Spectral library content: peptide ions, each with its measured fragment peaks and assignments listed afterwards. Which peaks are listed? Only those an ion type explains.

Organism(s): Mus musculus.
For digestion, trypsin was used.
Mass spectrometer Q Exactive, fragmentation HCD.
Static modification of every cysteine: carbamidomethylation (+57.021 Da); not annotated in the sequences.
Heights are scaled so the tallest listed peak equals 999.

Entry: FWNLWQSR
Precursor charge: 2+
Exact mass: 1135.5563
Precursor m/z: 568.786
84.045 → 90 (Q-NH3 immonium)
86.097 → 809 (L/I immonium)
87.056 → 74 (N immonium)
112.087 → 51 (R-NH3 immonium)
120.081 → 999 (F immonium)
159.092 → 169 (W immonium)
175.119 → 199 (y1)
200.139 → 71 (internal NL-CO)
228.133 → 49 (internal NL)
262.150 → 54 (y2)
306.161 → 347 (a2)
334.155 → 239 (b2)
390.209 → 110 (y3)
448.197 → 116 (b3)
576.291 → 367 (y4)
689.370 → 156 (y5)
786.384 → 110 (y6-NH3)
803.414 → 623 (y6)
Certainty: 0.99

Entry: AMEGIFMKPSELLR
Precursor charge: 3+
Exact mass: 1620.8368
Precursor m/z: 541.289
120.081 → 383 (F immonium)
143.118 → 45 (internal GI-CO)
171.112 → 41 (internal GI)
175.090 → 557 (a2)
175.119 → 106 (y1)
187.071 → 58 (internal EG)
203.085 → 222 (b2)
226.154 → 34 (internal KP)
233.095 → 47 (internal ME-CO)
260.143 → 96 (internal MK)
261.090 → 51 (internal ME)
288.203 → 35 (y2)
300.155 → 105 (internal EGI)
318.112 → 47 (internal MEG)
318.181 → 108 (internal GIF)
357.709 → 42 (y6²⁺)
401.287 → 38 (y3)
421.759 → 130 (y7²⁺)
487.282 → 52 (y8²⁺)
560.813 → 214 (y9²⁺)
617.359 → 97 (y5)
645.865 → 258 (y11²⁺)
701.381 → 109 (y12-H2O²⁺)
710.388 → 360 (y12²⁺)
714.413 → 999 (y6)
775.912 → 46 (y13²⁺)
776.412 → 56 (y13²⁺ 13C)
842.508 → 217 (y7)
973.548 → 169 (y8)
1120.612 → 142 (y9)
Certainty: 0.90

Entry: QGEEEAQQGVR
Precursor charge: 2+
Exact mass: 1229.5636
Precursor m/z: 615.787
101.071 → 258 (a1)
102.056 → 212 (E immonium)
158.092 → 59 (a2)
168.077 → 126 (b2-H2O)
169.061 → 135 (b2-NH3)
175.119 → 341 (y1)
186.088 → 181 (b2)
187.072 → 59 (internal GE)
241.083 → 121 (internal EE-H2O)
259.093 → 118 (internal EE)
298.104 → 157 (b3-NH3)
315.129 → 65 (b3)
331.210 → 237 (y3)
426.159 → 71 (b4-H2O)
427.147 → 132 (b4-NH3)
459.267 → 229 (y4)
556.193 → 89 (b5-NH3)
587.326 → 167 (y5)
606.785 → 999 (prec-H2O²⁺)
658.364 → 463 (y6)
787.404 → 296 (y7)
916.440 → 227 (y8)
1102.499 → 112 (y10)
Certainty: 0.99